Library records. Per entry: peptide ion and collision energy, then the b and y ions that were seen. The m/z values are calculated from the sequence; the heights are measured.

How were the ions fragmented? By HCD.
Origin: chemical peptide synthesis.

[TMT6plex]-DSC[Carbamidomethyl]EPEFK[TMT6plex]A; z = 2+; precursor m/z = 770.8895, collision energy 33
1196.582: 14 "y8"
1109.550: 6 "y7"
1094.466: 11 "b7"
949.519: 6 "y6"
947.398: 22 "b6"
820.477: 67 "y5"
818.355: 6 "b5"
726.366: 27 "b8^2+"
723.424: 6 "y4"
721.302: 71 "b4"
594.381: 36 "y3"
592.260: 29 "b3"
447.313: 39 "y2"
432.229: 28 "b2"
410.742: 2 "y5^2+"
345.197: 100 "b1"

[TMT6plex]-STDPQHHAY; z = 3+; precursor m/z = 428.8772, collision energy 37
895.447: 7 "b6"
758.388: 15 "b5"
630.330: 2 "b4"
533.277: 100 "b3"
527.236: 6 "y4"
448.227: 2 "b6^2+"
418.250: 18 "b2"
390.177: 13 "y3"
376.677: 4 "y6^2+"
328.151: 6 "y5^2+"
317.202: 11 "b1"
253.118: 5 "y2"
182.081: 16 "y1"

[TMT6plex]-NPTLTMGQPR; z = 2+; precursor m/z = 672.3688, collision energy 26
1169.619: 2 "b9"
1072.566: 32 "b8"
1000.524: 100 "y9"
944.507: 7 "b7"
903.472: 5 "y8"
887.486: 6 "b6"
802.424: 5 "y7"
756.445: 13 "b5"
689.340: 9 "y6"
655.398: 10 "b4"
588.292: 4 "y5"
542.314: 5 "b3"
500.766: 5 "y9^2+"
457.252: 7 "y4"
441.266: 2 "b2"
344.213: 93 "b1"
272.172: 9 "y2"
175.119: 5 "y1"

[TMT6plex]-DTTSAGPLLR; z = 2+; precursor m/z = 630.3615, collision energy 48
972.520: 2 "b8"
915.526: 15 "y9"
859.436: 4 "b7"
814.478: 5 "y8"
762.383: 81 "b6"
713.430: 7 "y7"
705.362: 28 "b5"
634.325: 42 "b4"
626.398: 7 "y6"
555.361: 10 "y5"
547.292: 22 "b3"
498.340: 8 "y4"
446.245: 17 "b2"
401.287: 1 "y3"
345.197: 45 "b1"
288.203: 11 "y2"
175.119: 100 "y1"

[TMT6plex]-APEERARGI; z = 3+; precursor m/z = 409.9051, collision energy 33
656.345: 4 "b4"
548.807: 1 "b8^2+"
527.303: 60 "b3"
464.254: 10 "y8^2+"
442.245: 4 "b6^2+"
416.262: 16 "y4"
406.727: 5 "b5^2+"
398.260: 4 "b2"
351.206: 100 "y6^2+"
345.224: 3 "y3"
301.207: 59 "b1"
286.685: 14 "y5^2+"
189.123: 4 "y2"
132.102: 3 "y1"

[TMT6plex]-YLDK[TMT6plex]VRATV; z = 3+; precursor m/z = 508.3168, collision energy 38
621.345: 65 "b3"
617.390: 3 "b6^2+"
565.858: 23 "y8^2+"
545.341: 6 "y5"
539.339: 45 "b5^2+"
509.316: 15 "y7^2+"
506.318: 17 "b2"
489.805: 100 "b4^2+"
451.803: 87 "y6^2+"
446.272: 7 "y4"
393.234: 27 "b1"
219.134: 21 "y2"
118.086: 11 "y1"

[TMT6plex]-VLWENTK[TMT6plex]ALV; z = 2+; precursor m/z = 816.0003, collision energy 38
1329.793: 1 "b7"
1302.762: 26 "y9"
1189.678: 22 "y8"
1003.599: 19 "y7"
972.535: 7 "b6"
874.556: 19 "y6"
871.488: 13 "b5"
760.513: 13 "y5"
757.445: 52 "b4"
700.919: 46 "b8^2+"
665.400: 44 "b7^2+"
659.465: 14 "y4"
628.402: 21 "b3"
442.323: 65 "b2"
329.239: 100 "b1"
231.170: 7 "y2"